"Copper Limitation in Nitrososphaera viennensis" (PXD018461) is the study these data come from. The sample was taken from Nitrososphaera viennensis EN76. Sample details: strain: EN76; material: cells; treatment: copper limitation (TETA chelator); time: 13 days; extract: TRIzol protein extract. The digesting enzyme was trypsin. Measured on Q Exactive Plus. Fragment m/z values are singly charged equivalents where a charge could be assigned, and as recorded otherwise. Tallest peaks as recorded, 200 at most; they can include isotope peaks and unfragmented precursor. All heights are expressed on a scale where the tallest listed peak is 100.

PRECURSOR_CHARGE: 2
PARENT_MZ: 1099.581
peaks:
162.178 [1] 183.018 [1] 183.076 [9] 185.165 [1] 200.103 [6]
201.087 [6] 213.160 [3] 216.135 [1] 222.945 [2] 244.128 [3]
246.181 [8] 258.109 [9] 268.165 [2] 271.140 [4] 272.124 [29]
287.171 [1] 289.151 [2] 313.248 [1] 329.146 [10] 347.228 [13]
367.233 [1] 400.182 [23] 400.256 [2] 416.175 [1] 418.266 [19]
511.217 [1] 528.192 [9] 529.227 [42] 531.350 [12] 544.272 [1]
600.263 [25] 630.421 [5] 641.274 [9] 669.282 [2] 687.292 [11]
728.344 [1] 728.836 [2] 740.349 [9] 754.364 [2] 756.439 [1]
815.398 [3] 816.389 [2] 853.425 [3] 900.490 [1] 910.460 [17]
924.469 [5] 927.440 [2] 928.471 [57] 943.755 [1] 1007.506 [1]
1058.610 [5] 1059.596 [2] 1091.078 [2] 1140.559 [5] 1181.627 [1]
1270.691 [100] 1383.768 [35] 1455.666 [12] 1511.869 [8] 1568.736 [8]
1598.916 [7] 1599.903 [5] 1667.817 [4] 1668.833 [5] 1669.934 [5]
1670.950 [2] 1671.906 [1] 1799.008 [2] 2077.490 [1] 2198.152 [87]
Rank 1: [Acetyl]-SAAQEASKLPDEGEIVIATVK (99%)
Calculated monoisotopic mass: 2197.1478 Da
Measured neutral mass: 2197.147 Da
Peak labels:
183.076	b2-H2O+
185.165	int. IV-CO
200.103	int. AQ
201.087	b2+
213.160	int. IV
216.135	int. SK
244.128	a3+
246.181	y2+
258.109	int. QE
271.140	int. AAQ
272.124	b3+
287.171	int. ASK
329.146	int. AQE
347.228	y3+
400.182	b4+
400.256	y4-H2O+
416.175	int. QEAS
418.266	y4+
511.217	b5-H2O+
528.192	int. PDEGE
529.227	b5+
531.350	y5+
600.263	b6+
630.421	y6+
641.274	int. PDEGEI
669.282	b7-H2O+
687.292	b7+
728.344	b14++
756.439	y14++
815.398	b8+
910.460	b9-H2O+
928.471	b9+
1007.506	b10-H2O+
1058.610	y10+
1091.078	prec-NH3++
1140.559	b11+
1270.691	y12+
1383.768	y13+
1455.666	b14+
1511.869	y14+
1568.736	b15+
1598.916	y15+
1667.817	b16+
1668.833	b16+ 13C
1669.934	y16+
1670.950	y16+ 13C
1799.008	y17+
2198.152	prec+